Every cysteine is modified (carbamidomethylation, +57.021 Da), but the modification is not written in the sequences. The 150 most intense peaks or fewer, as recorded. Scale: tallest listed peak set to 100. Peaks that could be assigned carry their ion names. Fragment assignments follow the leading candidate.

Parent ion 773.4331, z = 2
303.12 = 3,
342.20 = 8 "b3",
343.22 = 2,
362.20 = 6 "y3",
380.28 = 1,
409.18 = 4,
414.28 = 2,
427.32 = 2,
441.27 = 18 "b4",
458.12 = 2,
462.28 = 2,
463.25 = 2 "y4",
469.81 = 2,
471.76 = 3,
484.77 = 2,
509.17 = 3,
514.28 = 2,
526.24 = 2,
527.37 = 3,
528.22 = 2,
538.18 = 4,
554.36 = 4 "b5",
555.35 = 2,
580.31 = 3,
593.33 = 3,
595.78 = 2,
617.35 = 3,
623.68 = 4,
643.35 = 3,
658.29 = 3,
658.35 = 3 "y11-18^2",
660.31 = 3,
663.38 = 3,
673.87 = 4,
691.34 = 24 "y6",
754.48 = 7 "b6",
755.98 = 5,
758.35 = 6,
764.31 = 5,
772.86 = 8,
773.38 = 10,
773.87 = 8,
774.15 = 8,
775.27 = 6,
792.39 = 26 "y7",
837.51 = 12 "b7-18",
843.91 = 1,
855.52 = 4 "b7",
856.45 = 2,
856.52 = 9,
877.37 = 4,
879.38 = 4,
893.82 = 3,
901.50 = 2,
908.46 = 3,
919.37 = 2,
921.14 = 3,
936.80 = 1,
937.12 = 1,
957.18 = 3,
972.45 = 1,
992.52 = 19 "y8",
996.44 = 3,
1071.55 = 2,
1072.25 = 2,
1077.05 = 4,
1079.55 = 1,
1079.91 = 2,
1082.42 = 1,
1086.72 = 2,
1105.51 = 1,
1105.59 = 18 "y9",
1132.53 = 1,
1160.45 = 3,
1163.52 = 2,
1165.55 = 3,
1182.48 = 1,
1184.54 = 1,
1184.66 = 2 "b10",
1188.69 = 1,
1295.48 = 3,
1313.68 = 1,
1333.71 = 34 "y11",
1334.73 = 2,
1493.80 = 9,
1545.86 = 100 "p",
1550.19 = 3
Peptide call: LVEVIK[Lactyl]TPMTSQK (confidence 75%)
Measured neutral mass: 1544.852 Da

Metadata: Sample: Mus musculus. Sample details: material: kidney. Peptides were produced with trypsin as the protease. The instrument in this experiment was timsTOF Pro. Peaks come from MaxQuant's processed lists, in which most multiply charged fragments are given as 1+.